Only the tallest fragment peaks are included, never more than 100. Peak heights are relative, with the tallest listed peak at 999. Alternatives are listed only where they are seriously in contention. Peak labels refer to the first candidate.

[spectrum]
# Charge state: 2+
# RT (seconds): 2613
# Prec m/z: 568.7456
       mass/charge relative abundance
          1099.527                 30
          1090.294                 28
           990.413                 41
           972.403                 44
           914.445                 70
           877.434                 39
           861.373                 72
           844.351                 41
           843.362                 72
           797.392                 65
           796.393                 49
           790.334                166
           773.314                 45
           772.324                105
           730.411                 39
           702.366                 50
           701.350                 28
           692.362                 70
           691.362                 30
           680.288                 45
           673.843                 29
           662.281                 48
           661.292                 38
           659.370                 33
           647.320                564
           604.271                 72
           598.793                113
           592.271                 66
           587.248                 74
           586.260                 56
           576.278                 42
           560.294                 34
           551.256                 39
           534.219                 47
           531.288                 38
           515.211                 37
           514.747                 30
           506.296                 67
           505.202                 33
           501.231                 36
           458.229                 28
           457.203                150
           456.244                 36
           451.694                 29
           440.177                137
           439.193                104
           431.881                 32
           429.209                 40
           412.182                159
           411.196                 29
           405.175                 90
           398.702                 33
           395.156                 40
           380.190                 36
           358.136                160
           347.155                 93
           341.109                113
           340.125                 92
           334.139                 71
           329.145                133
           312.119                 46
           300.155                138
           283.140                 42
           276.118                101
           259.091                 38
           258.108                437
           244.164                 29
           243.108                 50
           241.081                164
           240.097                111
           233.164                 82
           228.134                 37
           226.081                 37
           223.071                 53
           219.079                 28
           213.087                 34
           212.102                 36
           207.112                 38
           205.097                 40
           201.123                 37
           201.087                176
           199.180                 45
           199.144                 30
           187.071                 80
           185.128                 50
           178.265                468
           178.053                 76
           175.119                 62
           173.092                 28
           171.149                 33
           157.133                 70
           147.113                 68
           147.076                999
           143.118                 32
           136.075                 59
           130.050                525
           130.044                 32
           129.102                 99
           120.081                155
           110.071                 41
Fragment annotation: 147.076 [y1 +Q] | 276.118 [y2 +E] | 347.155 [y3 +A] | 680.288 [y6 +FGE] | 243.108 [b2 +QN] | 358.136 [b3 +D] | 457.203 [b4 +V] | 604.271 [b5 +F] | 661.292 [b6 +G] | 790.334 [b7 +E] | 861.373 [b8 +A] | 990.413 [b9 +E] | 130.050 [y1-NH3] | 258.108 [y2-H2O] | 259.091 [y2-NH3] | 329.145 [y3-H2O] | 515.211 [y5-H2O] | 662.281 [y6-H2O] | 226.081 [b2-NH3] | 340.125 [b3-H2O] | 341.109 [b3-NH3] | 439.193 [b4-H2O] | 440.177 [b4-NH3] | 586.260 [b5-H2O] | 587.248 [b5-NH3] | 772.324 [b7-H2O] | 773.314 [b7-NH3] | 843.362 [b8-H2O] | 844.351 [b8-NH3] | 972.403 [b9-H2O] | 429.209 [a4] | 576.278 [a5] | 173.092 [int(EA-CO)] | 187.071 [int(GE)] | 201.087 [int(EA)] | 205.097 [int(FG)] | 334.139 [int(FGE)] | 405.175 [int(FGEA)] | 120.081 [F immonium]
Best hit: QNDVFGEAEQ (0.99)
Mods: none
Formula: C47H69N13O20
Calculated mass: 1135.4782 Da
Mass error: -1.3 ppm
Explained intensity: 54%
Bond coverage: 8 of 9
Probably co-isolated: IADLPPANPDHIGGYR, charge 3, m/z 569.29; its peaks: 175.119 [y1] | 185.128 [b2] | 300.155 [b3] | 702.366 [y6] | 914.445 [y8] | 1099.527 [y10]

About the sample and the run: Experimental condition: organism: Papio (baboon). The proteins were cleaved with trypsin. The instrument was Orbitrap Fusion Lumos, and the fragmentation method was HCD.